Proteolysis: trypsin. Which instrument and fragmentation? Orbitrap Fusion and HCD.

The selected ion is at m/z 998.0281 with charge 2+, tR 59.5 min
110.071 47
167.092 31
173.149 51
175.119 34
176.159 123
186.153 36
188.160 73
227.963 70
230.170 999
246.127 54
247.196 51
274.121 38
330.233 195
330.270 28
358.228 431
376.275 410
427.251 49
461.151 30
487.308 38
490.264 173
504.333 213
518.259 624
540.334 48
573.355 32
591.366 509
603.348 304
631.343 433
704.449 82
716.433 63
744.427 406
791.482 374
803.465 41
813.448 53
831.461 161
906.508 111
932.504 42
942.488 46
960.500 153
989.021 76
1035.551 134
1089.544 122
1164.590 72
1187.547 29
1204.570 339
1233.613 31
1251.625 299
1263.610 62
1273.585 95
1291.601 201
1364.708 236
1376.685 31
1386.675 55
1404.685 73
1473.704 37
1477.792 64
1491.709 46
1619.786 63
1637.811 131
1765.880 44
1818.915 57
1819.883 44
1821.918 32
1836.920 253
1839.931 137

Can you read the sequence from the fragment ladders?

Since the precursor at m/z 998.0281 has charge 2+, its neutral mass is 1994.042 Da.

y ions read from the C-terminal end; the starting point is water plus a proton (19.018):
y1 376.275: +357.257 = K(+229.16)
y2 504.333: +128.058 = Q
y3 591.366: +87.033 = S
y4 704.449: +113.083 = L/I
y5 791.482: +87.033 = S
y6 906.508: +115.026 = D
y7 1035.551: +129.043 = E
y8 1164.590: +129.039 = E
y9 1251.625: +87.035 = S
y10 1364.708: +113.083 = L/I
y11 1477.792: +113.084 = L/I
y12 1637.811: +160.019 = C(+57.02)
Whole peptide (MH+) minus the last y ion: 357.24 = Q with the terminal +229.16

Stepping through the b ions from the N-terminus, beginning from a proton (1.007):
b1 358.228: +357.221 = Q with the terminal +229.16
b2 518.259: +160.031 = C(+57.02)
b3 631.343: +113.084 = L/I
b4 744.427: +113.084 = L/I
b5 831.461: +87.034 = S
b6 960.500: +129.039 = E
b7 1089.544: +129.044 = E
b8 1204.570: +115.026 = D
b9 1291.601: +87.031 = S
b10 1404.685: +113.084 = L/I
b11 1491.709: +87.024 = S
b12 1619.786: +128.077 = Q
The gap from the last b ion to the whole peptide (MH+, less water) is 357.25, which corresponds to K(+229.16)

The peptide (+229.16)-QC(+57.02)ILSEEDSISQK(+229.16) is the match, with a theoretical mass of 1994.040 Da. The mass differences alone cannot distinguish L from I.

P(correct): 0.99
Fragment ions: tag ion 230.170; internal C(+57.02)I-CO 246.127; internal C(+57.02)I 274.121; a1+ 330.233; b1+ 358.228; y1+ 376.275; internal SEED 461.151; y2-NH3+ 487.308; a2+ 490.264; y2+ 504.333; b2+ 518.259; y3-H2O+ 573.355; y3+ 591.366; a3+ 603.348; b3+ 631.343; y4+ 704.449; a4+ 716.433; b4+ 744.427; y5+ 791.482; a5+ 803.465; b5-H2O+ 813.448; b5+ 831.461; y6+ 906.508; a6+ 932.504; b6-H2O+ 942.488; b6+ 960.500; p-H2O++ 989.021; y7+ 1035.551; b7+ 1089.544; y8+ 1164.590; b8-NH3+ 1187.547; b8+ 1204.570; y9-H2O+ 1233.613; y9+ 1251.625; a9+ 1263.610; b9-H2O+ 1273.585; b9+ 1291.601; y10+ 1364.708; a10+ 1376.685; b10-H2O+ 1386.675; b10+ 1404.685; b11-H2O+ 1473.704; y11+ 1477.792; b11+ 1491.709; b12+ 1619.786; y12+ 1637.811